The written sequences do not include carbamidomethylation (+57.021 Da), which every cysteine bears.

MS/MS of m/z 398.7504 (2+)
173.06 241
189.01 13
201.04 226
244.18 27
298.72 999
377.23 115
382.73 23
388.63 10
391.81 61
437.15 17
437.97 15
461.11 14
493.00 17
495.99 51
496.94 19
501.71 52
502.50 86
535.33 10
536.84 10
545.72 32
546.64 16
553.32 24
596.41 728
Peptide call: SLPVGVPK (prob. 0.90)
Formula: C37H65N9O10; Monoisotopic mass: 795.4854 Da; Error: +1.0 ppm; Share of listed intensity explained: 80%; Bond coverage: 2 of 7; From protein: Tm-1-like ATP-binding domain-containing protein (ACWI_08340, A0A1F2PK02); Location: 115-122; Neutral mass: 795.486 Da
Explained peaks:
mz,ion
244.18,y2
596.41,y6
298.72,y6^2+
201.04,b2
553.32,b6
173.06,a2

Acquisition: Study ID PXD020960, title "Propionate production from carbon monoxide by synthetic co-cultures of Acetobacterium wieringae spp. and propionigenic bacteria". Species in the dataset: Acetobacterium wieringae and Anaerotignum neopropionicum DSM 3847. Experimental condition: strain: Acetobacterium wieringae strain JM + Anaerotignum neopropionicum DSM 3847; material: cell pellet; treatment: carbon monoxide with 20 mM acetate; medium: basal medium with 1 mM formate, 0.1 g/L yeast extract, 20 mM acetate, CO/N2/CO2 (50:30:20) headspace; time: day 15; extract: SDS lysate, in-gel trypsin digest; fraction: gel slice 1. Enzyme used for proteolysis: trypsin. The fragmentation method was CID, and the measurements were made on LTQ Orbitrap. Low-resolution MS/MS; allow 0.5 m/z on fragment masses.